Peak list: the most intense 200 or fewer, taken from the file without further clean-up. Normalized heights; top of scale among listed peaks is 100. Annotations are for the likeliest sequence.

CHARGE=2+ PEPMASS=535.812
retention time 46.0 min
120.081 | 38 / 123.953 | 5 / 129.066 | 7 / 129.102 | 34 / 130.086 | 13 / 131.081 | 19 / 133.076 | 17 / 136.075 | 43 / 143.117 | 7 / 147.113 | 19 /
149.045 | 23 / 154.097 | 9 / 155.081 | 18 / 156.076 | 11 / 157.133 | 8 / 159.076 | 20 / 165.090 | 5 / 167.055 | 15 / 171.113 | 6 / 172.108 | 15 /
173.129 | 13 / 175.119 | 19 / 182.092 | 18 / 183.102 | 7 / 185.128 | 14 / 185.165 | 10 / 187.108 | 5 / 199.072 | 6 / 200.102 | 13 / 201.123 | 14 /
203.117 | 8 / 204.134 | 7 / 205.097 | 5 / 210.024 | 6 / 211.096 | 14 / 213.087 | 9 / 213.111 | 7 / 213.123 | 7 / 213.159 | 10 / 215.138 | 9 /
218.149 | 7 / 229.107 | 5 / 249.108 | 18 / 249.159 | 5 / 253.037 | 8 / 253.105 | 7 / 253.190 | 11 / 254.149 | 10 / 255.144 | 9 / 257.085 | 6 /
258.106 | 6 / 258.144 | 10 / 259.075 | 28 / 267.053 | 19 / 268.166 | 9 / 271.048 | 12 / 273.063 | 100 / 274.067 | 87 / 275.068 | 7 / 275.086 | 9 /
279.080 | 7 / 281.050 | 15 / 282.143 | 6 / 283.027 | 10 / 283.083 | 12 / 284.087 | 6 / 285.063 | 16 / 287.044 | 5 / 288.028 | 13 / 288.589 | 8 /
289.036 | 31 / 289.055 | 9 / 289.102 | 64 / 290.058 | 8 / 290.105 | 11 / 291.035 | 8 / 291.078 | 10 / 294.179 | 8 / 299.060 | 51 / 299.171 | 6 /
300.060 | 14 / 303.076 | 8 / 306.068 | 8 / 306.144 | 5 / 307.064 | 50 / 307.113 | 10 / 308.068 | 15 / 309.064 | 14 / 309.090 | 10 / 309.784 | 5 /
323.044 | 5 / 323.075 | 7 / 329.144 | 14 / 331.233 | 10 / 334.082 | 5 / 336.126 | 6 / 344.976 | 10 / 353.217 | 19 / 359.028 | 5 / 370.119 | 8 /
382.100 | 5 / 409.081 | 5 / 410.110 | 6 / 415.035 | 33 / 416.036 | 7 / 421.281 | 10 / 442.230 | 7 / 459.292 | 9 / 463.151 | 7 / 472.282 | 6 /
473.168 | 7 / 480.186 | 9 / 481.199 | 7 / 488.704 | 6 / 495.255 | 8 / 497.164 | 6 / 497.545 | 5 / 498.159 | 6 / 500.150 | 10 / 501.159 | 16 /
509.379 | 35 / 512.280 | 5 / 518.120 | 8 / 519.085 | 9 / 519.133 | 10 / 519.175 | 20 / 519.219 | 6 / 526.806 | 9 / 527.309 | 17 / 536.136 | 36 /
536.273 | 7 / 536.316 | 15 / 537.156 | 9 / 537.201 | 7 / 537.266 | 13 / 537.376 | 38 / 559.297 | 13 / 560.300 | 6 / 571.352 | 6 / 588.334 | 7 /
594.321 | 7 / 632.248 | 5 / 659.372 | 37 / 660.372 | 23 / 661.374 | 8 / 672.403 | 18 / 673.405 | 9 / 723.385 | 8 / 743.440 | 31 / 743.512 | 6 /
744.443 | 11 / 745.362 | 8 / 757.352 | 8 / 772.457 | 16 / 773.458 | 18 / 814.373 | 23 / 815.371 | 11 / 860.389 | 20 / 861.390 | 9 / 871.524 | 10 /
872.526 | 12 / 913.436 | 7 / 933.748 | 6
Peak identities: 147.113 -> y1 | 218.149 -> y2 | 331.233 -> y3 | 459.292 -> y4 | 588.334 -> y5 | 659.372 -> y6 | 772.457 -> y7 | 871.524 -> y8 | 200.102 -> b2 | 299.171 -> b3 | 129.102 -> y1-H2O | 130.086 -> y1-NH3 | 201.123 -> y2-NH3 | 182.092 -> b2-H2O | 282.143 -> b3-NH3 | 594.321 -> b6-H2O | 172.108 -> a2 | 526.806 -> prec-H2O(2+) | 660.372 -> y6 13C | 661.374 -> y6 13C2
Likeliest peptide: QAVIAEQLAK [90%]
Modifications: none; Chemical formula: C47H83N13O15; Calculated mass: 1069.6132 Da; Explained intensity: 13%; Backbone bonds with an ion: 8 of 9; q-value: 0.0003; Source protein: Conserved oligomeric Golgi complex subunit 5 (COG5, Q9UP83); Residues: 85-94; Measured neutral mass: 1069.609 Da; Cleavage: one end was not made by the enzyme; Order taken from the database: Q1-A2

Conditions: The specimen is from Homo sapiens. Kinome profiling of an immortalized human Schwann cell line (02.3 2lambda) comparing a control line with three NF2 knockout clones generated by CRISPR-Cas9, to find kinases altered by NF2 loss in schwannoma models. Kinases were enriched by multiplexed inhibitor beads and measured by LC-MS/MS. Sample details: strain: hTERT ipn02.3 2lambda Schwann cell line; material: cultured Schwann cells; genotype: NF2 knockout; clone: NF2 knockout clone 3; medium: DMEM with 10% fetal bovine serum; extract: multiplexed kinase inhibitor bead (MIB) enrichment. Peptides were generated by digestion with trypsin. How were the spectra acquired? On Q Exactive HF, using HCD.